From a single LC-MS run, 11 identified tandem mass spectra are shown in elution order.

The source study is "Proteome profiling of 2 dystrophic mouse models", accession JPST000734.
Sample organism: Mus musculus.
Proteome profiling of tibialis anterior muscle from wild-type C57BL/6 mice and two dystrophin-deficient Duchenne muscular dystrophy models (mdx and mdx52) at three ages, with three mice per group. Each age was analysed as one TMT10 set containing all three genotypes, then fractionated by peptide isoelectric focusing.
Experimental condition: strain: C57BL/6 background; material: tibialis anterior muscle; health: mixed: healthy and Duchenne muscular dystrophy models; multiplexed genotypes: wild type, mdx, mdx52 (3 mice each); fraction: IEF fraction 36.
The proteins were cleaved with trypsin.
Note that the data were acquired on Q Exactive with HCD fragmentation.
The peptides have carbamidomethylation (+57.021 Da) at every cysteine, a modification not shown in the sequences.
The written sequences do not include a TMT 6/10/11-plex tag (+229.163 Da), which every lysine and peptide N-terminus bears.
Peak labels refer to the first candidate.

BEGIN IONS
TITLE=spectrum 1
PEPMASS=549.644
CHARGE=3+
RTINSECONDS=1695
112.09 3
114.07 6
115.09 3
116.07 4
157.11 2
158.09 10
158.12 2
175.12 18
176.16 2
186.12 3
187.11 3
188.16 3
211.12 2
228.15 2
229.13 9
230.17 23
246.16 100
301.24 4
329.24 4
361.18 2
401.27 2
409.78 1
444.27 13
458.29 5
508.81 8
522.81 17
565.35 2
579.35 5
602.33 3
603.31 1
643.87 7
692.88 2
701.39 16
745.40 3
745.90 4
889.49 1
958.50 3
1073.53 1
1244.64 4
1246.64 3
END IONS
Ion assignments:
112.09: immonium R-NH3
157.11: y(1)-H2O
158.09: y(1)-NH3
175.12: y(1)
228.15: y(2)-H2O
229.13: y(2)-NH3
230.17: intact tag
246.16: y(2)
301.24: a(1)
329.24: b(1)
361.18: y(3)
401.27: b(3)++
444.27: b(2)
458.29: b(4)++
522.81: b(5)++
579.35: b(6)++
602.33: y(8)++
603.31: y(5)
643.87: b(7)++
692.88: b(8)-NH3++
701.39: b(8)++
Candidate sequences:
#1 VDKNEIEDAR	99%
Mods: only the fixed ones
Chemical formula: C64[13C]8H121N17[15N]2O24
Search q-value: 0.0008
From protein: NAD-capped RNA hydrolase NUDT12 (Nudt12, Q9DCN1)
Stretches of unproven order: none

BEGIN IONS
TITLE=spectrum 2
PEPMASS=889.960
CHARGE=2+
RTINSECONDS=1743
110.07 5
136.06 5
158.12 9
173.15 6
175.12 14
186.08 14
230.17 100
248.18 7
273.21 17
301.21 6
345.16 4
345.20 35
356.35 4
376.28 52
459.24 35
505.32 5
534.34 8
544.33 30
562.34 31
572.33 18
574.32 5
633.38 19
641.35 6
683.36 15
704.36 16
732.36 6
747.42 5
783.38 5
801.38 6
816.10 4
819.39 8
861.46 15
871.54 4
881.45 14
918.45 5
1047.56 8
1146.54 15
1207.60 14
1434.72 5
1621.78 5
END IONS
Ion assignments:
230.17: intact tag
345.20: b(1)
376.28: y(1)
459.24: b(2)
505.32: y(2)
544.33: a(3)
562.34: y(3)
572.33: b(3)
633.38: y(4)
704.36: a(4)
732.36: b(4)
747.42: y(5)
801.38: b(5)-H2O
819.39: b(5)
861.46: y(6)
881.45: parent-NH3++
918.45: b(6)
1047.56: y(8)
1146.54: b(8)
1207.60: y(9)
1434.72: y(11)
Candidate sequences:
#1 DNLCSVNNAGEK	99%
Mods: only the fixed ones
Chemical formula: C67[13C]8H125N19[15N]2O26S
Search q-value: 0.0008
From protein: Dystonin (Dst, Q91ZU6)
Stretches of unproven order: none

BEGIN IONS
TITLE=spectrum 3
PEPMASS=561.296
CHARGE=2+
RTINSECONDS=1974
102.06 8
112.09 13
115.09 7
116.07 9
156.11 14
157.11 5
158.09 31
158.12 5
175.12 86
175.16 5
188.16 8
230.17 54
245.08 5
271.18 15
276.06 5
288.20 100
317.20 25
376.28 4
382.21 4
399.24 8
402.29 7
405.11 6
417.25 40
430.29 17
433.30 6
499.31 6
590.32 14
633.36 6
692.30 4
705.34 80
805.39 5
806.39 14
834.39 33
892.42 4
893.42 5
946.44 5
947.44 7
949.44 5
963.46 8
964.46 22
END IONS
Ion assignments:
102.06: immonium E
112.09: immonium R-NH3
157.11: y(1)-H2O
158.09: y(1)-NH3
175.12: y(1)
230.17: intact tag
245.08: int. DE
271.18: y(2)-NH3
276.06: int. CD
288.20: y(2)
317.20: b(1)
399.24: y(3)-H2O
402.29: a(2)
405.11: int. CDE
417.25: y(3)
430.29: b(2)
590.32: b(3)
692.30: y(5)
705.34: b(4)
805.39: y(6)
806.39: a(5)
834.39: b(5)
Candidate sequences:
#1 SLCDELR	99%
Mods: only the fixed ones
Chemical formula: C43[13C]4H81N12[15N]O16S
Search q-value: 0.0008
From protein: Microtubule-associated protein 1S (Map1s, Q8C052)
Stretches of unproven order: none

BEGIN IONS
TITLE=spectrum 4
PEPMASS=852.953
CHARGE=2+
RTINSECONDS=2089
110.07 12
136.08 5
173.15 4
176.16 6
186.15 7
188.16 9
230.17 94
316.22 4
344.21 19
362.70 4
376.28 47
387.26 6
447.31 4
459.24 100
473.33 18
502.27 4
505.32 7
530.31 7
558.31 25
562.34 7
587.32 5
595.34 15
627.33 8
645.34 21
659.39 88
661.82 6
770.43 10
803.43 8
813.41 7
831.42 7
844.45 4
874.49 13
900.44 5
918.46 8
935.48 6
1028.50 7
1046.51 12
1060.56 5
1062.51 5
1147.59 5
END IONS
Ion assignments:
230.17: intact tag
316.22: a(1)
344.21: b(1)
376.28: y(1)
459.24: b(2)
505.32: y(2)
530.31: a(3)
558.31: b(3)
562.34: y(3)
627.33: b(4)-H2O
645.34: b(4)
659.39: y(4)
770.43: y(5)-NH3
803.43: a(5)
813.41: b(5)-H2O
831.42: b(5)
844.45: parent-NH3++
874.49: y(6)
900.44: b(6)-H2O
918.46: b(6)
1028.50: b(7)-H2O
1046.51: b(7)
1060.56: y(7)
1147.59: y(8)
Candidate sequences:
#1 NDVSWSQPGEK	99%
Mods: only the fixed ones
Chemical formula: C69[13C]8H119N17[15N]2O24
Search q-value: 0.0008
From protein: Phosphatidylinositol-binding clathrin assembly protein (Picalm, Q7M6Y3)
Stretches of unproven order: none

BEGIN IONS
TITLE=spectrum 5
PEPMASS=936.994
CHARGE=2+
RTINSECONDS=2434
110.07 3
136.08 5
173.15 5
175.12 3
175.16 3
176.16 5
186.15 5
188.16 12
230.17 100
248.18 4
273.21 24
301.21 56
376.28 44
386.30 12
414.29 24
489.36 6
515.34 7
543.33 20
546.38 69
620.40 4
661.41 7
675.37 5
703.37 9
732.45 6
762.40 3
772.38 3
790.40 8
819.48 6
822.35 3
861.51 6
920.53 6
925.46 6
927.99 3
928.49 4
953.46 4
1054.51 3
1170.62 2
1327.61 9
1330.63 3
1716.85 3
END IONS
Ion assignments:
136.08: immonium Y
230.17: intact tag
273.21: a(1)
301.21: b(1)
376.28: y(1)
386.30: a(2)
414.29: b(2)
489.36: y(2)
515.34: a(3)
543.33: b(3)
546.38: y(3)
661.41: y(4)
675.37: a(4)
703.37: b(4)
732.45: y(5)
762.40: a(5)
772.38: b(5)-H2O
790.40: b(5)
819.48: y(6)
920.53: y(7)
925.46: a(6)
927.99: parent-H2O++
928.49: parent-NH3++
953.46: b(6)
1054.51: b(7)
1170.62: y(9)
1327.61: b(10)
Candidate sequences:
#1 AIECSYTSADGLK	99%
Mods: only the fixed ones
Chemical formula: C75[13C]8H135N17[15N]2O27S
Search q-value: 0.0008
From protein: 7-dehydrocholesterol reductase (Dhcr7, O88455)
Stretches of unproven order: none

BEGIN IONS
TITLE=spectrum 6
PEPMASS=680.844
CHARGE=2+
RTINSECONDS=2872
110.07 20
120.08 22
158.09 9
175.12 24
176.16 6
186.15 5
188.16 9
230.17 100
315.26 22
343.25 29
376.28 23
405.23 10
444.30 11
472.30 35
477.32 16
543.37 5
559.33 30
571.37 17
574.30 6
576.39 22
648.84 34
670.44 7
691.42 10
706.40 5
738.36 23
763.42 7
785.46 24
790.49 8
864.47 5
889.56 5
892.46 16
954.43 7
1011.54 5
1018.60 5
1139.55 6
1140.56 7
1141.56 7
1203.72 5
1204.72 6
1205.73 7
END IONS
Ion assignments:
120.08: immonium F
158.09: y(1)-NH3
175.12: y(1)
230.17: intact tag
315.26: a(1)
343.25: b(1)
405.23: y(3)-CH4SO
444.30: b(2)
559.33: b(3)
648.84: parent-CH4SO++
706.40: b(4)
738.36: y(6)-CH4SO
763.42: b(5)
864.47: a(6)
892.46: b(6)
954.43: y(8)-CH4SO
Candidate sequences:
#1 ITDFGEFM[+15.9949]R	99%
Mods: oxidation on M8
Chemical formula: C58[13C]4H94N13[15N]O18S
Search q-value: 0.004
From protein: Integrator complex subunit 13 (IntS13, Q8QZV7)
Stretches of unproven order: F7-M8

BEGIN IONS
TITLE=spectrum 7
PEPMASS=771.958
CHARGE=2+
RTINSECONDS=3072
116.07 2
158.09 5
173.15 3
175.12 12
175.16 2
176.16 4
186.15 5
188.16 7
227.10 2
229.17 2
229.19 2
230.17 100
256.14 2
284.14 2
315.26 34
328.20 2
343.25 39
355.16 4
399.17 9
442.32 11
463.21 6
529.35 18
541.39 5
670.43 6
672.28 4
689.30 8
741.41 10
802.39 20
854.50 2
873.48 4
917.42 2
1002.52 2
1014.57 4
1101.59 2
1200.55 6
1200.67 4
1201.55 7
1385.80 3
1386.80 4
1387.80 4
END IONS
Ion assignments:
158.09: y(1)-NH3
175.12: y(1)
230.17: intact tag
315.26: a(1)
328.20: y(3)-NH3
343.25: b(1)
442.32: b(2)
529.35: y(5)
541.39: b(3)
670.43: b(4)
873.48: y(8)
1002.52: y(9)
1014.57: b(7)
1101.59: y(10)
1200.67: y(11)
Candidate sequences:
#1 IVVETQDALGLR	99%
Mods: only the fixed ones
Chemical formula: C65[13C]4H120N17[15N]O21
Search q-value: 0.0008
From protein: Cadherin-5 (Cdh5, P55284)
Stretches of unproven order: T5-D7, A8-L11

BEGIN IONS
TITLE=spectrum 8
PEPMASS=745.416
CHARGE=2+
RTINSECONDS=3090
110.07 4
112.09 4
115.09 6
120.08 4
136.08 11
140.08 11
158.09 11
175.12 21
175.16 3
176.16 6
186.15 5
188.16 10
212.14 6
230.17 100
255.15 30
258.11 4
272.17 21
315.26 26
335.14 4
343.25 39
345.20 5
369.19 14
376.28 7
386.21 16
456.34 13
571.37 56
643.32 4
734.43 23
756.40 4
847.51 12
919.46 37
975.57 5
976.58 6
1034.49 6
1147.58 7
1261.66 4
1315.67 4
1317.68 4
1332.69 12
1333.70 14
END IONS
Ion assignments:
112.09: immonium R-NH3
136.08: immonium Y
158.09: y(1)-NH3
175.12: y(1)
230.17: intact tag
255.15: y(2)-NH3
258.11: int. QE
272.17: y(2)
315.26: a(1)
343.25: b(1)
369.19: y(3)-NH3
386.21: y(3)
456.34: b(2)
571.37: b(3)
643.32: y(5)
734.43: b(4)
756.40: y(6)
847.51: b(5)
919.46: y(7)
975.57: b(6)
1034.49: y(8)
1147.58: y(9)
Candidate sequences:
#1 LLDYLQENPR	99%
Mods: only the fixed ones
Chemical formula: C64[13C]4H109N16[15N]O20
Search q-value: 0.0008
From protein: B-cell lymphoma/leukemia 10 (Bcl10, Q9Z0H7)
Stretches of unproven order: none

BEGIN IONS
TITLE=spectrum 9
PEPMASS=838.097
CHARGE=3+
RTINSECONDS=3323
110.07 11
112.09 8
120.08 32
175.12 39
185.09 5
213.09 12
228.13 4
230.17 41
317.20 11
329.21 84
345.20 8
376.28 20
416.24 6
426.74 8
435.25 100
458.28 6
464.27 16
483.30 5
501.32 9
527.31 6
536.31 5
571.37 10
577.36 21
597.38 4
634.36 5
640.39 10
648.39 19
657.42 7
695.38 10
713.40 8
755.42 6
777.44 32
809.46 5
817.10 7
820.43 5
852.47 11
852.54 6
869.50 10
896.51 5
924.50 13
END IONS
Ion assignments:
112.09: immonium R-NH3
120.08: immonium F
175.12: y(1)
185.09: int. DP-CO
213.09: int. DP
228.13: int. LN
230.17: intact tag
317.20: b(1)
329.21: y(5)++
426.74: y(7)-NH3++
435.25: y(7)++
464.27: b(2)
483.30: int. LNVR
527.31: y(4)-NH3
577.36: b(3)
640.39: y(5)-NH3
648.39: b(4)
657.42: y(5)
695.38: int. PDLNVR
755.42: y(6)-NH3
777.44: b(5)
852.47: y(7)-NH3
869.50: y(7)
896.51: a(6)
924.50: b(6)
Candidate sequences:
#1 SFIAEFM[+15.9949]ESLQDPDLNVRR	99%
Mods: oxidation on M7
Chemical formula: C107[13C]4H175N28[15N]O35S
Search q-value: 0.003
From protein: Cullin-associated NEDD8-dissociated protein 2 (Cand2, Q6ZQ73)
Stretches of unproven order: M7-D12, P13-D14, L15-R18

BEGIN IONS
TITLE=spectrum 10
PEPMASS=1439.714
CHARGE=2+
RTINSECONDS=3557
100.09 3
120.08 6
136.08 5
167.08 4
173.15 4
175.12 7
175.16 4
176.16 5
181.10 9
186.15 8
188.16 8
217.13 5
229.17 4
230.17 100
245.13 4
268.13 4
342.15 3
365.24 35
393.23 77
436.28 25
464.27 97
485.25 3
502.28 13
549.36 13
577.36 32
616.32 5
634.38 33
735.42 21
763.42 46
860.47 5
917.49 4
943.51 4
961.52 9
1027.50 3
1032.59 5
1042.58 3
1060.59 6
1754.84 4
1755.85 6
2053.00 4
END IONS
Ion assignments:
120.08: immonium F
136.08: immonium Y
175.12: y(1)
217.13: int. PF-CO
230.17: intact tag
245.13: int. PF
365.24: a(1)
393.23: b(1)
436.28: a(2)
464.27: b(2)
502.28: y(4)-CH4SO
549.36: a(3)
577.36: b(3)
616.32: y(5)-CH4SO
634.38: b(4)
735.42: a(5)
763.42: b(5)
860.47: b(6)
943.51: b(7)-H2O
961.52: b(7)
1027.50: y(8)-CH4SO
1032.59: a(8)
1042.58: b(8)-H2O
1060.59: b(8)
1754.84: y(15)-CH4SO
1755.85: y(15)-CH4SO 13C
Candidate sequences:
#1 YAIGEPTVPSTLAEEFTYNPFM[+15.9949]R	90%
Mods: oxidation on M22
Chemical formula: C129[13C]4H197N28[15N]O40S
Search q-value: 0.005
From protein: Hydroxyacylglutathione hydrolase, mitochondrial (Hagh, Q99KB8)
Stretches of unproven order: P9-M22

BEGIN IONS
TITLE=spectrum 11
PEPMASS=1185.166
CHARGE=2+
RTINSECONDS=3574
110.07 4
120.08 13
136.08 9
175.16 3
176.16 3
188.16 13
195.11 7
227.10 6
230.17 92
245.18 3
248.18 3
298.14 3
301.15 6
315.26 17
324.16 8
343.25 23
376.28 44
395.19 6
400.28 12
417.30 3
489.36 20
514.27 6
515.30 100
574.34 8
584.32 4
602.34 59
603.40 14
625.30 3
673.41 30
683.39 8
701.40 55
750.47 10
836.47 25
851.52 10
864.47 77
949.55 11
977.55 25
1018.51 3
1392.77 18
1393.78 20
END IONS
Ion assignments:
120.08: immonium F
136.08: immonium Y
195.11: int. PP
227.10: int. PE
230.17: intact tag
298.14: int. PEA
315.26: a(1)
324.16: int. PPE
343.25: b(1)
376.28: y(1)
395.19: int. PPEA
400.28: b(2)
489.36: y(2)
515.30: b(3)
574.34: a(4)
584.32: b(4)-H2O
602.34: b(4)
603.40: y(3)
673.41: a(5)
683.39: b(5)-H2O
701.40: b(5)
750.47: y(4)
836.47: a(6)
851.52: y(5)
864.47: b(6)
949.55: a(7)
977.55: b(7)
1392.77: y(10)
1393.78: y(10) 13C
Candidate sequences:
#1 LGDSVYLPPEAFTFNIK	99%
Mods: only the fixed ones
Chemical formula: C107[13C]8H175N21[15N]2O30
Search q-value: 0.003
From protein: DNA (cytosine-5)-methyltransferase 1 (Dnmt1, P13864)
Stretches of unproven order: P8-F12